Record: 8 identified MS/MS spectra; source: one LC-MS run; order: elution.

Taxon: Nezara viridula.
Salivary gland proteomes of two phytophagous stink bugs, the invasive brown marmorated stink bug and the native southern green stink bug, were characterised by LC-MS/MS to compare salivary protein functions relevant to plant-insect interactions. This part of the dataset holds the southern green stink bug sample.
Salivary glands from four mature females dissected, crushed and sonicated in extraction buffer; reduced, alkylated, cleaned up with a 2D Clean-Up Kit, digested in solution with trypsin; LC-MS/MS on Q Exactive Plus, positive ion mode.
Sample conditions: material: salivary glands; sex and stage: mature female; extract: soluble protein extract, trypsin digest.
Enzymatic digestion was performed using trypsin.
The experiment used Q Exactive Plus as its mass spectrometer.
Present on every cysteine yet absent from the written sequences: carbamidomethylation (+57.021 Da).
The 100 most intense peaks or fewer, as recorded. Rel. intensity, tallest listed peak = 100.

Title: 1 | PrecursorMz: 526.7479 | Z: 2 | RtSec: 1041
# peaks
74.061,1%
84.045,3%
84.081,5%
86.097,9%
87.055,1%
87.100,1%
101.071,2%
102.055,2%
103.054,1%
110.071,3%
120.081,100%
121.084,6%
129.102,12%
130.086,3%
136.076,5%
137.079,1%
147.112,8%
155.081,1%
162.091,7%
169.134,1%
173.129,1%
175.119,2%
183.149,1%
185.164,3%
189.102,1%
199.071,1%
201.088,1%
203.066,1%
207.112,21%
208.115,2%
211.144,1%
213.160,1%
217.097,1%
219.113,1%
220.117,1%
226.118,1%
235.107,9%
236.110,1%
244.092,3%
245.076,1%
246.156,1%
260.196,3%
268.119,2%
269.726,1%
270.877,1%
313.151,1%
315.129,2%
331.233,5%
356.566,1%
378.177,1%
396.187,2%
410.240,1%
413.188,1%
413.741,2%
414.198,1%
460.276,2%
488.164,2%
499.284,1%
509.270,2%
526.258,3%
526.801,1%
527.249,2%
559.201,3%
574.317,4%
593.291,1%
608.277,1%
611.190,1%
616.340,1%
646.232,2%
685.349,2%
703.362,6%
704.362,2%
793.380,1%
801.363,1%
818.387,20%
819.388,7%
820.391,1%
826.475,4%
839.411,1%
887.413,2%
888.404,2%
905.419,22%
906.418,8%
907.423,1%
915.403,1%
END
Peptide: FSDENEALK
Chance of being right: 99%
Could also be: none in contention
Bonds covered: 8 of 8
Observed mass: 1051.481 Da
Marked peaks: Imm-E-H2O = 84.045; Imm-K-NH3 = 84.081; Imm-L/I = 86.097; Imm-N = 87.055; Imm-L/I 13C = 87.100; Imm-E = 102.055; Imm-F = 120.081; Imm-F 13C = 121.084; y1-H2O = 129.102; y1-NH3 = 130.086; y1 = 147.112; internal EA = 201.088; internal SD = 203.066; a2 = 207.112; a2 13C = 208.115; b2-H2O = 217.097; b2 = 235.107; b2 13C = 236.110; internal EN = 244.092; internal DE = 245.076; y2 = 260.196; internal NEA = 315.129; y3 = 331.233; y4 = 460.276; internal DENE = 488.164; y5 = 574.317; y6-H2O = 685.349; y6 = 703.362; y6 13C = 704.362; y7-NH3 = 801.363; y7 = 818.387; y7 13C = 819.388; y7 13C2 = 820.391; y8-H2O = 887.413; y8 = 905.419; y8 13C = 906.418; y8 13C2 = 907.423

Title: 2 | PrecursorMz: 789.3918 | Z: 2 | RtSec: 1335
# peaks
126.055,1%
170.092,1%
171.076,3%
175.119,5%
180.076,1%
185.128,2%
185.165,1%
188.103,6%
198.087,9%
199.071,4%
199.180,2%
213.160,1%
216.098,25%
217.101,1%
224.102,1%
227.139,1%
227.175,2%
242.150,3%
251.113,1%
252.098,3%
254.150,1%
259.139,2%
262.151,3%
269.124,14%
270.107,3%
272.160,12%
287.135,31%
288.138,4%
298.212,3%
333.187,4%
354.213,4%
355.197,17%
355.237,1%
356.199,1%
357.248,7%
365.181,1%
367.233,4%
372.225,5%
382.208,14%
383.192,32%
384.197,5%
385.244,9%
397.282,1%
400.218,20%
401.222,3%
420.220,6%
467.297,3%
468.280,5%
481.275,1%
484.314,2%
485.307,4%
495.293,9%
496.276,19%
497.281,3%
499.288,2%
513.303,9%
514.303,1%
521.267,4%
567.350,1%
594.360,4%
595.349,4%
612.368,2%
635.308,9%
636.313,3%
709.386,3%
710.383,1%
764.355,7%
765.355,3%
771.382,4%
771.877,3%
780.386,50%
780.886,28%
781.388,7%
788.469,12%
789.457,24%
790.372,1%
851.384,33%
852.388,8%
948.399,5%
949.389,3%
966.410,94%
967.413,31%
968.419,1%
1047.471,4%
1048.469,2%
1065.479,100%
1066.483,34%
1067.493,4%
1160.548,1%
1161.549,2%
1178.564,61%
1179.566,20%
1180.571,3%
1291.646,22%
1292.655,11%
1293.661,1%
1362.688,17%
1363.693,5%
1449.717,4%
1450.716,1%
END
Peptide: QSALLVDSENTSASR
Chance of being right: 99%
Could also be: none in contention
Bonds covered: 14 of 14
Observed mass: 1576.769 Da
Marked peaks: y1 = 175.119; internal AL = 185.128; internal LV-CO = 185.165; a2 = 188.103; b2-H2O = 198.087; b2-NH3 = 199.071; internal LL-CO = 199.180; internal LV = 213.160; b2 = 216.098; b2 13C = 217.101; internal LL = 227.175; internal SAL-H2O = 254.150; a3 = 259.139; y2 = 262.151; b3-H2O = 269.124; b3-NH3 = 270.107; internal SAL = 272.160; b3 = 287.135; b3 13C = 288.138; internal ALL = 298.212; y3 = 333.187; a4 = 372.225; b4-H2O = 382.208; b4-NH3 = 383.192; b4-NH3 13C = 384.197; internal SALL = 385.244; internal ALLV = 397.282; b4 = 400.218; b4 13C = 401.222; y4 = 420.220; a5 = 485.307; b5-H2O = 495.293; b5-NH3 = 496.276; b5-NH3 13C = 497.281; b5 = 513.303; b5 13C = 514.303; y5 = 521.267; b6-H2O = 594.360; b6-NH3 = 595.349; b6 = 612.368; y6 = 635.308; y6 13C = 636.313; b7-H2O = 709.386; b7-H2O 13C = 710.383; y7 = 764.355; y7 13C = 765.355; precursor-H2O^2+ = 780.386; precursor-H2O^2+ 13C = 780.886; precursor-H2O^2+ 13C2 = 781.388; y8 = 851.384; y8 13C = 852.388; y9-H2O = 948.399; y9-NH3 = 949.389; y9 = 966.410; y9 13C = 967.413; y9 13C2 = 968.419; y10-H2O = 1047.471; y10-H2O 13C = 1048.469; y10 = 1065.479; y10 13C = 1066.483; y10 13C2 = 1067.493; y11-H2O = 1160.548; y11 = 1178.564; y11 13C = 1179.566; y11 13C2 = 1180.571; y12 = 1291.646; y12 13C = 1292.655; y12 13C2 = 1293.661; y13 = 1362.688; y13 13C = 1363.693; y14 = 1449.717; y14 13C = 1450.716

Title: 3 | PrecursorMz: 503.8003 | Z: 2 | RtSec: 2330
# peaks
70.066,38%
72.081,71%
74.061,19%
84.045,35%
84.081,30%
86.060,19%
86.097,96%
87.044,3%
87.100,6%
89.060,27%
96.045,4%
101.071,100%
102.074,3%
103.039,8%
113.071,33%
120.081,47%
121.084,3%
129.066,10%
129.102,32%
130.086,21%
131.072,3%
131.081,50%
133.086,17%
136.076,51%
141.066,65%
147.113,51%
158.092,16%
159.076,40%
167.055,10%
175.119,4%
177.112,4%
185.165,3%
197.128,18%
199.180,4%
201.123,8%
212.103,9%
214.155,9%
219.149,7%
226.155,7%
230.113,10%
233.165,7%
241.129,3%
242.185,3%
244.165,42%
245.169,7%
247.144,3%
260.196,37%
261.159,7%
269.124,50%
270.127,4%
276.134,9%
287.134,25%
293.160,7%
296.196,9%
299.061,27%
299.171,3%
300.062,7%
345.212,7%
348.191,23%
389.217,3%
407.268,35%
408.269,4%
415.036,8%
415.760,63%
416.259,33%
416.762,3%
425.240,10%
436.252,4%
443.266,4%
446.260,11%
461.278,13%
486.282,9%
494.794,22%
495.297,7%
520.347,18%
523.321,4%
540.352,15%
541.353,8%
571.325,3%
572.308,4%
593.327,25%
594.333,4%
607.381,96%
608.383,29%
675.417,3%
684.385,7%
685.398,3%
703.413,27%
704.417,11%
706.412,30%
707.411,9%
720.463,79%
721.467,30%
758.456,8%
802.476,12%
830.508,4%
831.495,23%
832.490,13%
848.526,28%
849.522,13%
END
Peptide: GTQISLFLK
Chance of being right: 99%
Could also be: none in contention
Bonds covered: 7 of 8
Observed mass: 1005.586 Da
Marked peaks: Imm-T = 74.061; Imm-Q-NH3 = 84.045; Imm-K-NH3 = 84.081; Imm-L/I = 86.097; Imm-L/I 13C = 87.100; Imm-Q = 101.071; Imm-Q 13C = 102.074; Imm-F = 120.081; Imm-F 13C = 121.084; y1-H2O = 129.102; y1-NH3 = 130.086; a2 = 131.081; b2-H2O = 141.066; y1 = 147.113; b2 = 159.076; internal IS = 201.123; internal TQ-H2O = 212.103; internal TQ = 230.113; internal LF-CO = 233.165; y2 = 260.196; internal LF = 261.159; b3-H2O = 269.124; b3-H2O 13C = 270.127; b3 = 287.134; internal SLF = 348.191; y3 = 407.268; y3 13C = 408.269; y7-H2O^2+ = 415.760; y7-H2O^2+ 13C = 416.259; y7-H2O^2+ 13C2 = 416.762; internal ISLF = 461.278; precursor-H2O^2+ = 494.794; precursor-H2O^2+ 13C = 495.297; y4 = 520.347; y5 = 607.381; y5 13C = 608.383; y6 = 720.463; y6 13C = 721.467; y7-H2O = 830.508; y7-NH3 = 831.495; y7 = 848.526; y7 13C = 849.522
Likely interfering peptide: KLIGQYVLFTTPK/3 at m/z 503.30, with b2 = 242.185; y2 = 244.165; y3 = 345.212; y4 = 446.260; b5 = 540.352; y5 = 593.327; b6 = 703.413; y6 = 706.412; b7 = 802.476

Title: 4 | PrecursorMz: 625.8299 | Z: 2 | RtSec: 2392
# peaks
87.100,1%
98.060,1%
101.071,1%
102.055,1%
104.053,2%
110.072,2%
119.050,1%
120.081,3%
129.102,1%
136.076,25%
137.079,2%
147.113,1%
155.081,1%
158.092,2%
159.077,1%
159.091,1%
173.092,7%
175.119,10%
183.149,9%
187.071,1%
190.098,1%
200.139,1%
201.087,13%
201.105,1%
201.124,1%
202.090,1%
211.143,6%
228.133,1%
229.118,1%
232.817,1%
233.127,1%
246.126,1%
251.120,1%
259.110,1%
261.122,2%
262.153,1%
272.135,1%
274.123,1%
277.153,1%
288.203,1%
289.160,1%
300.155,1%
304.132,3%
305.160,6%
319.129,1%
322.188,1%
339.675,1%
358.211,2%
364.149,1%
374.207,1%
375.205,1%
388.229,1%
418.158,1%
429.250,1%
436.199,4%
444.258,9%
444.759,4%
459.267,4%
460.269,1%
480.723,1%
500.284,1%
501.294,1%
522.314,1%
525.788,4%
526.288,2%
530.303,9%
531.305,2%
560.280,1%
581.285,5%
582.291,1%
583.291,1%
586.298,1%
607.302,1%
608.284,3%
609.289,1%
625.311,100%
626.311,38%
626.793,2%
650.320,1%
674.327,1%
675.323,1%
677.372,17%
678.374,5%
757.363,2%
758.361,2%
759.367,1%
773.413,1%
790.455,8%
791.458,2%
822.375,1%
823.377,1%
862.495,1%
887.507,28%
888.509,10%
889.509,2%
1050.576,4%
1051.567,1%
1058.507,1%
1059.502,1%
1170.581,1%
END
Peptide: AEYPLFAAVNR
Chance of being right: 99%
Could also be: none in contention
Bonds covered: 9 of 10
Observed mass: 1249.645 Da
Marked peaks: Imm-E = 102.055; Imm-F = 120.081; Imm-Y = 136.076; Imm-Y 13C = 137.079; y1-NH3 = 158.092; a2 = 173.092; y1 = 175.119; internal PL-CO = 183.149; b2 = 201.087; b2 13C = 202.090; internal PL = 211.143; internal YP-CO = 233.127; internal YP = 261.122; y2-NH3 = 272.135; y2 = 289.160; internal PLF = 358.211; b3 = 364.149; internal YPL = 374.207; y3 = 388.229; internal PLFA = 429.250; y8^2+ = 444.258; y8^2+ 13C = 444.759; y4 = 459.267; y4 13C = 460.269; internal PLFAA = 500.284; y9^2+ = 525.788; y9^2+ 13C = 526.288; y5 = 530.303; y5 13C = 531.305; y6 = 677.372; y6 13C = 678.374; y7 = 790.455; y7 13C = 791.458; y8 = 887.507; y8 13C = 888.509; y8 13C2 = 889.509; y9 = 1050.576

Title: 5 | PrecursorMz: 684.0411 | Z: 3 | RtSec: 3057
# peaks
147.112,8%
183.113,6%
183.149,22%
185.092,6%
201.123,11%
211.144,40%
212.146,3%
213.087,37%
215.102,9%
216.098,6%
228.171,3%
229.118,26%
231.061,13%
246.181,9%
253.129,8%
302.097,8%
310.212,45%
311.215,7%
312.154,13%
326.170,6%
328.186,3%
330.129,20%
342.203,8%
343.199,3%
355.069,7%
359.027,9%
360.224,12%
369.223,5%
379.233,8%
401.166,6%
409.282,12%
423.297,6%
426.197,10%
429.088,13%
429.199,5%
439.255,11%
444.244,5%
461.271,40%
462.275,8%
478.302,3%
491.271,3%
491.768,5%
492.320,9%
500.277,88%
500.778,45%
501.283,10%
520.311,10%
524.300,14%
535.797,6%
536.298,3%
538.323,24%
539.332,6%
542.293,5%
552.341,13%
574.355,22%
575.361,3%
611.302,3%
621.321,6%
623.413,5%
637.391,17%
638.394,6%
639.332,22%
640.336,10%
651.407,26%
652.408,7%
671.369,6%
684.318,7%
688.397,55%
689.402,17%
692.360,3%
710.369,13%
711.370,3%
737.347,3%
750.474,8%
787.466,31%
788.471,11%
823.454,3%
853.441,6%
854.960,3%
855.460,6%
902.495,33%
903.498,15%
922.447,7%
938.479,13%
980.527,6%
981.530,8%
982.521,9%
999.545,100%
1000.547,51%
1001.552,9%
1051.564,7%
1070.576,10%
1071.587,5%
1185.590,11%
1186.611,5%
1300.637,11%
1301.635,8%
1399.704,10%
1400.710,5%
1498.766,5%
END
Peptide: LDIPLVVDDAPDVNITNVK
Chance of being right: 99%
Could also be: none in contention
Bonds covered: 16 of 18
Observed mass: 2049.101 Da
Marked peaks: y1 = 147.112; internal IP-CO = 183.149; internal PD-CO = 185.092; a2 = 201.123; internal IP = 211.144; internal IP 13C = 212.146; internal PD = 213.087; internal VD = 215.102; internal TN = 216.098; y2-H2O = 228.171; b2 = 229.118; internal DD = 231.061; y2 = 246.181; internal DDA = 302.097; internal PLV = 310.212; internal PLV 13C = 311.215; internal PDV = 312.154; internal DIP = 326.170; internal VDD = 330.129; b3 = 342.203; y3-NH3 = 343.199; y3 = 360.224; internal VDDA = 401.166; internal PLVV = 409.282; internal IPLV = 423.297; internal PDVN = 426.197; internal VVDD = 429.199; b4 = 439.255; y4-NH3 = 444.244; y4 = 461.271; y4 13C = 462.275; y9-H2O^2+ = 491.271; y9-NH3^2+ = 491.768; y9^2+ = 500.277; y9^2+ 13C = 500.778; y9^2+ 13C2 = 501.283; y10^2+ = 535.797; y10^2+ 13C = 536.298; b5 = 552.341; y5 = 574.355; y5 13C = 575.361; a6 = 623.413; internal PLVVDD = 639.332; internal PLVVDD 13C = 640.336; b6 = 651.407; b6 13C = 652.408; y6-NH3 = 671.369; y6 = 688.397; y6 13C = 689.402; b7 = 750.474; y7 = 787.466; y7 13C = 788.471; y16^2+ = 854.960; y16^2+ 13C = 855.460; y8 = 902.495; y8 13C = 903.498; b9 = 980.527; y9-H2O = 981.530; y9-NH3 = 982.521; y9 = 999.545; y9 13C = 1000.547; y9 13C2 = 1001.552; b10 = 1051.564; y10 = 1070.576; y10 13C = 1071.587; y12 = 1300.637; y12 13C = 1301.635; y13 = 1399.704; y13 13C = 1400.710; y14 = 1498.766

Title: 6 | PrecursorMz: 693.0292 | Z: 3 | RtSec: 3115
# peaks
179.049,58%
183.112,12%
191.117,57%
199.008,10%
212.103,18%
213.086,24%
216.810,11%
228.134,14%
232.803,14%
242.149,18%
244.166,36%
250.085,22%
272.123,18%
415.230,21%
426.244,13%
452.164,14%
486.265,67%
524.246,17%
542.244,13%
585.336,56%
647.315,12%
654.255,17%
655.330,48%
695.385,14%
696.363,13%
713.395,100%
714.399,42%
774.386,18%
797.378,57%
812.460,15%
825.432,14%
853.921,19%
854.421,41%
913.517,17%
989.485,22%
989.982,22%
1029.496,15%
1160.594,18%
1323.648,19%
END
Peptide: AFPDITDLYQTVQVAGNPK
Chance of being right: 90%
Could also be: none in contention
Bonds covered: 7 of 18
Observed mass: 2076.066 Da
Marked peaks: a2 = 191.117; internal VAG = 228.134; y2 = 244.166; y4 = 415.230; y5 = 486.265; internal PDITD = 542.244; y6 = 585.336; internal PDITDL = 655.330; y7-NH3 = 696.363; y7 = 713.395; y7 13C = 714.399; y8 = 812.460; y9 = 913.517

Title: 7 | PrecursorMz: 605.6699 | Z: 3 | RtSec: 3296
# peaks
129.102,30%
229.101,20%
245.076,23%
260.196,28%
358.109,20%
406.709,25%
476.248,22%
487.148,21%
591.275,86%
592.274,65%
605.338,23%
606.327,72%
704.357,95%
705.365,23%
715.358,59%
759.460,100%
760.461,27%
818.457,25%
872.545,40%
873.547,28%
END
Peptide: SKEELQPMISALLDIK
Chance of being right: 90%
Could also be: none in contention
Bonds covered: 5 of 15
Observed mass: 1813.988 Da
Marked peaks: y1-H2O = 129.102; b4-NH3^2+ = 229.101; y2 = 260.196; b7^2+ = 406.709; b6 = 715.358; y7 = 759.460; y7 13C = 760.461; y8 = 872.545; y8 13C = 873.547

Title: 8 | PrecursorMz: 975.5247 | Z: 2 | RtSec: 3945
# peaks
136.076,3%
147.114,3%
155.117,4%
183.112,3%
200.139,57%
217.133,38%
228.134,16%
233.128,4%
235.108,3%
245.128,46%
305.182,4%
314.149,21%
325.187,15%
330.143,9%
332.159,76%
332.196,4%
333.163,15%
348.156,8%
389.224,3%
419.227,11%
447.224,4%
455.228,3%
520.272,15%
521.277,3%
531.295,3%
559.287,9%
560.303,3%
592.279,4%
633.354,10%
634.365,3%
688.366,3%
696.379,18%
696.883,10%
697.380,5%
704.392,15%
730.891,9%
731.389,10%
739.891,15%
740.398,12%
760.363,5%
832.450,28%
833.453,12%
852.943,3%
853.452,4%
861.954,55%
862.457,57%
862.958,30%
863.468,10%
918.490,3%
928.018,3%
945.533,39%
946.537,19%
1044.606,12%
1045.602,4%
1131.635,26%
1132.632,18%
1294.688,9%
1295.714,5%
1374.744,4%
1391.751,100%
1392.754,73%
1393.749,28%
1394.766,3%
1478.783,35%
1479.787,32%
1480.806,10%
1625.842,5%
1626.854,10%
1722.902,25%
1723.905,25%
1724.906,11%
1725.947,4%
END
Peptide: NLPFSPYSVIQALTNSAK
Chance of being right: 99%
Could also be: none in contention
Bonds covered: 16 of 17
Observed mass: 1949.035 Da
Marked peaks: Imm-Y = 136.076; y1 = 147.114; a2 = 200.139; internal PF-CO = 217.133; b2 = 228.134; internal FS = 235.108; internal PF = 245.128; y3 = 305.182; internal PFS-H2O = 314.149; b3 = 325.187; internal SPY-H2O = 330.143; internal PFS = 332.159; internal PFS 13C = 333.163; internal SPY = 348.156; y4 = 419.227; internal PYSV = 447.224; b4-NH3 = 455.228; y5 = 520.272; y5 13C = 521.277; a5 = 531.295; b5 = 559.287; internal PYSVI = 560.303; internal PFSPY = 592.279; y6 = 633.354; internal PYSVIQ = 688.366; y13^2+ = 696.379; y13^2+ 13C = 696.883; y13^2+ 13C2 = 697.380; y7 = 704.392; y14-H2O^2+ = 730.891; y14-NH3^2+ = 731.389; y14^2+ = 739.891; y14^2+ 13C = 740.398; y8 = 832.450; y8 13C = 833.453; y16-H2O^2+ = 852.943; y16-NH3^2+ = 853.452; y16^2+ = 861.954; y16^2+ 13C = 862.457; y16^2+ 13C2 = 862.958; y16^2+ 13C3 = 863.468; y17^2+ = 918.490; y9 = 945.533; y9 13C = 946.537; y10 = 1044.606; y10 13C = 1045.602; y11 = 1131.635; y11 13C = 1132.632; y12 = 1294.688; y13 = 1391.751; y13 13C = 1392.754; y13 13C2 = 1393.749; y14 = 1478.783; y14 13C = 1479.787; y15 = 1625.842; y15 13C = 1626.854; y16 = 1722.902; y16 13C = 1723.905; y16 13C2 = 1724.906